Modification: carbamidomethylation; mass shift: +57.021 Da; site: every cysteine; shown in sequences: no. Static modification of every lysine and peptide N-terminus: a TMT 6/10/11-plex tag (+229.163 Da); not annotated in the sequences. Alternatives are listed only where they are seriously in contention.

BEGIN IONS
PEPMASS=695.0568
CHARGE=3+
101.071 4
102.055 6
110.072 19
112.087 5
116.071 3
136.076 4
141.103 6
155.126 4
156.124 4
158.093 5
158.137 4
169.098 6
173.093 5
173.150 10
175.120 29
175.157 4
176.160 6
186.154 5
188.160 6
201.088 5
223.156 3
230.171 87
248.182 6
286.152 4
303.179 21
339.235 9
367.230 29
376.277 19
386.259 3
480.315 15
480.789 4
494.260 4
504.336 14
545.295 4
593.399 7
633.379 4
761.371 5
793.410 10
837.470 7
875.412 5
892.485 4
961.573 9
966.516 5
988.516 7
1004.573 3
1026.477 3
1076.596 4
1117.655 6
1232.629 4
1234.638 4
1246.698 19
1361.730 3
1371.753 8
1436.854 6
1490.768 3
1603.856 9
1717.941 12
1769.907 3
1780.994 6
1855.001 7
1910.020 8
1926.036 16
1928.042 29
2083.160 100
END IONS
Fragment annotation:
| m/z | ion |
|---|---|
| 175.120 | y1 |
| 303.179 | y2 |
| 1004.573 | y6 |
| 1117.655 | y7 |
| 1246.698 | y8 |
| 1361.730 | y9 |
| 1490.768 | y10 |
| 1603.856 | y11 |
| 367.230 | b1 |
| 480.315 | b2 |
| 593.399 | b3 |
| 837.470 | b5 |
| 966.516 | b6 |
| 1436.854 | b8 |
| 1780.994 | b11 |
| 158.093 | y1-NH3 |
| 286.152 | y2-NH3 |
| 339.235 | a1 |
| 2083.160 | precursor |
| 101.071 | immonium Q |
| 102.055 | immonium E |
| 110.072 | immonium H |
| 112.087 | immonium R-NH3 |
| 230.171 | cleaved tag |
Best hit: HIIEDEIKQSEQR, 99%
Modified residues: only the fixed ones; Chemical formula: C84[13C]8H153N23[15N]2O29; Monoisotopic mass: 2082.1475 Da; Mass error: +0.5 ppm; Bonds covered: 10 of 12; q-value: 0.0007; Organism: Homo sapiens; Measured neutral mass: 2082.149 Da

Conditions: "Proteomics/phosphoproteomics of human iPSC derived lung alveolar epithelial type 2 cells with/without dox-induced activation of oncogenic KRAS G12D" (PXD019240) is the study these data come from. Derived from Homo sapiens. Peptides were generated by digestion with trypsin. Instrument used: Q Exactive HF-X. Fragment peaks have been charge-reduced to 1+ wherever their charge could be determined.